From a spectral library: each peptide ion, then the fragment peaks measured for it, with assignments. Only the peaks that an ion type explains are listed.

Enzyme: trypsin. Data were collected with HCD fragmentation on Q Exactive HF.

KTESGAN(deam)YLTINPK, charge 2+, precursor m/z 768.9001
129.102 100 y(1)-H2O
130.087 13 y(1)-NH3
136.076 12 imm Y
147.113 26 y(1)
226.156 12 y(2)-H2O
244.166 65 y(2)
341.183 15 b(3)-H2O
358.208 31 y(3)
572.342 10 y(5)
1066.506 9 b(10)
1091.569 16 y(10)
1178.607 9 y(11)
1179.602 16 b(11)
1293.636 9 b(12)
1307.656 9 y(12)
ID confidence: fairly high